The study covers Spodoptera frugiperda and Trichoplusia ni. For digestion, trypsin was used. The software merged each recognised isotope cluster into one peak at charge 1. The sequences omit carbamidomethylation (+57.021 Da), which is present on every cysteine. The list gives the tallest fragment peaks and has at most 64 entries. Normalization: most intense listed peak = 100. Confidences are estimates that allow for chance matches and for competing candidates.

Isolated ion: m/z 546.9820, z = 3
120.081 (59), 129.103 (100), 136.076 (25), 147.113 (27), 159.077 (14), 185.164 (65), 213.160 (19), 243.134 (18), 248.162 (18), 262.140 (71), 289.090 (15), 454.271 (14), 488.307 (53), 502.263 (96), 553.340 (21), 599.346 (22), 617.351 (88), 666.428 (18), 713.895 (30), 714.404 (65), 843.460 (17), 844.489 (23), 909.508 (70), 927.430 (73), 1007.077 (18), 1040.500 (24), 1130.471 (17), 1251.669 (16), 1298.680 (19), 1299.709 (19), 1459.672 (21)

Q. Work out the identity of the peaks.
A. 147.113 = y1 +K, 262.140 = y2 +D, 488.307 = y4 +LI, 617.351 = y5 +E, 844.489 = y7 +NI, 1298.680 = y11, 713.895 = y12++ +K, 213.160 = b2 +IV, 553.340 = b5 +KPD, 666.428 = b6 +I, 909.508 = b8 +EN, 129.103 = y1-H2O, 599.346 = y5-H2O, 185.164 = a2, 243.134 = internal-IE, 454.271 = internal-KPDI

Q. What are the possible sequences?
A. IVKPDIENIELIDK, probability 99%

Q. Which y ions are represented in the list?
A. y1, y2, y4, y5, y7, y11 and y12.

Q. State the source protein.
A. m7GpppX diphosphatase (LOC113505511, A0A7E5WTA2, Trichoplusia ni), residues 328 to 341.

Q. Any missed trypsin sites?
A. Missed sites: 0.